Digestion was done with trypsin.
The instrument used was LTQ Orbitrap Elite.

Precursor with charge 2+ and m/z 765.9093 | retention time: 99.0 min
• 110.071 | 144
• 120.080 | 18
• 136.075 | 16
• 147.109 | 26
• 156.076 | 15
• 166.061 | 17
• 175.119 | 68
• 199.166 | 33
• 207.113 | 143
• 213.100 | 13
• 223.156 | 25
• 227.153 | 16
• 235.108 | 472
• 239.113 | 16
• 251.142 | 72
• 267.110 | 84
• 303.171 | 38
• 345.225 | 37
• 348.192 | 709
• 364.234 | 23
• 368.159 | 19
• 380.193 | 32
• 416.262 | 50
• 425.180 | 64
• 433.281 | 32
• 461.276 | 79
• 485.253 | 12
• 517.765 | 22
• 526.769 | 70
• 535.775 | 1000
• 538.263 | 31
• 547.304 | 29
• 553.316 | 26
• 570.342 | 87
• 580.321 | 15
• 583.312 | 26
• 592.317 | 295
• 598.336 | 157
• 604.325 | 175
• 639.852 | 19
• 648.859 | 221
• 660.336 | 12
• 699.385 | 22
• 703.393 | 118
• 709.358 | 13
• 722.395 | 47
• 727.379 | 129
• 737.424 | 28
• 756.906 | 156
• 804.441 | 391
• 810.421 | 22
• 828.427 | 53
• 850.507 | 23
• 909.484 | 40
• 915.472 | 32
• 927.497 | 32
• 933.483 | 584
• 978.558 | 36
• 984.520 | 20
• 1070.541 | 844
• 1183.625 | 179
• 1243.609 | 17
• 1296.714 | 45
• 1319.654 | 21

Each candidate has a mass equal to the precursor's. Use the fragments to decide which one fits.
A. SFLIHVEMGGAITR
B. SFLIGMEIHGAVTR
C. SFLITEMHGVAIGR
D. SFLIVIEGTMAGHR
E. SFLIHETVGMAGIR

SFLIHETVGMAGIR, labeled E. b and y ion matches: 13 for A, 11 for B, 14 for C, 11 for D and 24 for E.

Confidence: 99%
Fragment annotation: 110.071 immonium H | 120.080 immonium F | 175.119 y1 | 207.113 a2 | 235.108 b2 | 239.113 HE-CO internal | 267.110 HE internal | 345.225 y3 | 348.192 b3 | 364.234 LIH internal | 368.159 HET internal | 380.193 IHE internal | 416.262 y4 | 433.281 a4 | 461.276 b4 | 526.769 y10-H2O++ | 535.775 y10++ | 547.304 y5 | 570.342 a5 | 580.321 b5-H2O | 583.312 y11-H2O++ | 592.317 y11++ | 598.336 b5 | 604.325 y6 | 639.852 y12-H2O++ | 648.859 y12++ | 699.385 a6 | 703.393 y7 | 722.395 y13++ | 727.379 b6 | 756.906 precursor-H2O++ | 804.441 y8 | 810.421 b7-H2O | 828.427 b7 | 909.484 b8-H2O | 915.472 y9-H2O | 927.497 b8 | 933.483 y9 | 984.520 b9 | 1070.541 y10 | 1183.625 y11 | 1243.609 b12 | 1296.714 y12